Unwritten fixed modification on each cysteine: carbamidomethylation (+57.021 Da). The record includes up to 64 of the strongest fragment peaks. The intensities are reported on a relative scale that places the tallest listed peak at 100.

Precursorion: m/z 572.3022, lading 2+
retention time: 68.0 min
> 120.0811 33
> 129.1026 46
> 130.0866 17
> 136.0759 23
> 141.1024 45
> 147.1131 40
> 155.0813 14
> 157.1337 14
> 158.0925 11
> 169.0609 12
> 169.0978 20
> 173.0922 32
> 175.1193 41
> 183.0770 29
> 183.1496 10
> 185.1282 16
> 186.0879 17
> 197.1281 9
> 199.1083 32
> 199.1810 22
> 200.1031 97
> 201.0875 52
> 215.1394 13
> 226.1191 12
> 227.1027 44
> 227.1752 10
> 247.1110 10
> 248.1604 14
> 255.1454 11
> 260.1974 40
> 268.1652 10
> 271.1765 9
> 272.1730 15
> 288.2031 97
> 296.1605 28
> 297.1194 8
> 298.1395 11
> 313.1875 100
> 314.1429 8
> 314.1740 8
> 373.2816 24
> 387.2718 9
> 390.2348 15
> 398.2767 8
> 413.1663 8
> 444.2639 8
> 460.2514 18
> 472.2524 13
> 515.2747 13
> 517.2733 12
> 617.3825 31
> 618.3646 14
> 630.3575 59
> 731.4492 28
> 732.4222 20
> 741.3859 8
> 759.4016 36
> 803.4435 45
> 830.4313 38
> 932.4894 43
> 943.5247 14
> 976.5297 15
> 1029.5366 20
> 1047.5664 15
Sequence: EALAEGLGDLR
ID confidence: 99%
Modified residues: none; Elemental formula: C48H82N14O18; Theoretical neutral mass: 1142.5932 Da; Intensity explained: 30%; Cleavages seen: 8 of 10; Order taken from the database: E1-A2, G6-L7
Annotated peaks:
158.09: y1-NH3+
173.09: a2+
175.12: y1+
183.08: b2-H2O+
201.09: b2+
271.18: y2-NH3+
288.20: y2+
296.16: b3-H2O+
314.17: b3+
460.25: y4+
630.36: y6+
741.39: b8+
759.40: y7+
830.43: y8+
943.52: y9+

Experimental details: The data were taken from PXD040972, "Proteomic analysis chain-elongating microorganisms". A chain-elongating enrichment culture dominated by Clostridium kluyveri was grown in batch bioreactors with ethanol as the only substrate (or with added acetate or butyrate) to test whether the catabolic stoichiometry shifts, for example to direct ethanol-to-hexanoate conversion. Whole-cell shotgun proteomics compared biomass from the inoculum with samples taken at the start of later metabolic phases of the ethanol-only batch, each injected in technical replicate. Conditions of this sample: organism: Clostridium kluyveri-dominated enrichment culture; material: cell pellet; medium: mineral medium. Protease for the digest: trypsin. Mass spectrometer Q Exactive, fragmentation HCD.